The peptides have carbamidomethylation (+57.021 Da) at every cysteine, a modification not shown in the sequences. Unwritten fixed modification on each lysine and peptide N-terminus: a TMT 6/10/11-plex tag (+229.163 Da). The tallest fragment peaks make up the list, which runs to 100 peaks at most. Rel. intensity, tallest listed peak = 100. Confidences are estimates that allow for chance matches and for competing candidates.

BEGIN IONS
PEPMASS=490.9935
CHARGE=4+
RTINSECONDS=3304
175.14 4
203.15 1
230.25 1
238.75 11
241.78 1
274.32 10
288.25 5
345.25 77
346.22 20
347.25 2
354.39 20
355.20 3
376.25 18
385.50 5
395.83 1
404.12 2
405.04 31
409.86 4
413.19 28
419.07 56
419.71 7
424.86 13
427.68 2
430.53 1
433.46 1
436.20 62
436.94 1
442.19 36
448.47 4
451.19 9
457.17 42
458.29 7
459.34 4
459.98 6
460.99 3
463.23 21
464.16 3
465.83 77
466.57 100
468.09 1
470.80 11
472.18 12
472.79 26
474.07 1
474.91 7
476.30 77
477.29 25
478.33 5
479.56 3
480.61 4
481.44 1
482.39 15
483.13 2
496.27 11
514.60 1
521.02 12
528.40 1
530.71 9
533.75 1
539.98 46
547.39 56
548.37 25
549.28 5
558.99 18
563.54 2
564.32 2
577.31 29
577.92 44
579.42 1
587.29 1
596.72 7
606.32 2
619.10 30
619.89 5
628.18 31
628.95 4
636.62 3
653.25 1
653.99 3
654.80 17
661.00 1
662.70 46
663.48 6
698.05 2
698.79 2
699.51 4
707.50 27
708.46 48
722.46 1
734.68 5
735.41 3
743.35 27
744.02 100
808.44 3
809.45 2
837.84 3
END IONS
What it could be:
1. NHM(+15.99)HFGAITCAMGIR (confidence 99%)
Mods: oxidation on M3
Elemental formula: C80[13C]4H134N25[15N]O22S3
Share of listed intensity explained: 40%
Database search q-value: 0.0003
Organism: Homo sapiens
Neutral mass: 1959.945 Da
What each peak is:
- y1, 175.14
- y4++, 238.75
- y5++, 274.32
- y2, 288.25
- y3, 345.25
- y6++, 354.39
- y7++, 405.04
- b9+++, 419.07
- b2-H2O, 463.23
- b2-H2O 13C, 464.16
- y4, 476.30
- y4 13C, 477.29
- b7++, 521.02
- b12+++ or y14+++, 539.98
- y5, 547.39
- y5 13C, 548.37
- b13+++, 558.99
- b8++, 577.31
- b9++ or b3, 628.18
- y6, 707.50
- b11++, 743.35
- y7, 808.44
- y7 13C, 809.45

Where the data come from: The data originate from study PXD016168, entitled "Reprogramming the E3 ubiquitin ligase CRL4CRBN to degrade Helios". Taxon: Homo sapiens. Sample details: run type: fraction series; strain: Jurkat; material: cells; health: T-cell acute lymphoblastic leukemia cell line; time: 4 hours; tmt channels: vehicle (DMSO) x3, ALV1 1 µM, ALV2 1 µM; fraction: 23. Protease for the digest: trypsin. Acquisition details: instrument Orbitrap Fusion Lumos, fragmentation CID. Fragment m/z values are accurate only to about 0.5.